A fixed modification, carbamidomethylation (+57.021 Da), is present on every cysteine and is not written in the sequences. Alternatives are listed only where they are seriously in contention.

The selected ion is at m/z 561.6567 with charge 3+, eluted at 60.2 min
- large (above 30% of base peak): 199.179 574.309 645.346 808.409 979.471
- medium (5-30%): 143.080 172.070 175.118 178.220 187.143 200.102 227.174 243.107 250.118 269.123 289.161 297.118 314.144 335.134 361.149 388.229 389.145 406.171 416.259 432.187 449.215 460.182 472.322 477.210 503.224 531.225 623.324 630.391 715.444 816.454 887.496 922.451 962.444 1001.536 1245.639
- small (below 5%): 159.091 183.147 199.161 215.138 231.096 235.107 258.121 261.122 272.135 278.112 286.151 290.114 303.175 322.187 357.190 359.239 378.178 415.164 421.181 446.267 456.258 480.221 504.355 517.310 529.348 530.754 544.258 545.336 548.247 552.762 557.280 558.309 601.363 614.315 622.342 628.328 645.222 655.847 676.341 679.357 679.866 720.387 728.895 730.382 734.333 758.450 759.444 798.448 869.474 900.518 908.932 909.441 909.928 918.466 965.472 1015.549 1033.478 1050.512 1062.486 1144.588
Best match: LIVNK(gg)NAGETLLQR - 99%
PTMs: a diglycine remnant of ubiquitin on K5
Molecular formula: C72H127N23O23
Theoretical neutral mass: 1681.9475 Da
Error: +0.4 ppm
Explained intensity: 16%
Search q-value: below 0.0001
Measured neutral mass: 1681.948 Da
Order taken from the database: none
Ions assigned: 175.118: y1, 199.179: a2, 227.174: b2, 286.151: y2-NH3, 303.175: y2, 416.259: y3, 529.348: y4, 622.342: y10^2, 630.391: y5, 679.357: y11^2, 720.387: y12-NH3^2, 728.895: y12^2, 759.444: y6, 798.448: y7-H2O, 816.454: y7, 869.474: y8-H2O, 887.496: y8, 1001.536: y9

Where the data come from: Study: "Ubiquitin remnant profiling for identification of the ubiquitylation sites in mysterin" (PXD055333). The sample analysed here came from Homo sapiens. Experimental condition: strain: HEK293T; material: cells; genotype: mysterin RING finger and RZ finger mutant (H4014N/H4509A) overexpression; extract: K-ε-GG ubiquitin remnant peptide enrichment. Protein digestion was performed with trypsin. For these measurements the instrument was Orbitrap Fusion Lumos and fragmentation was done by HCD.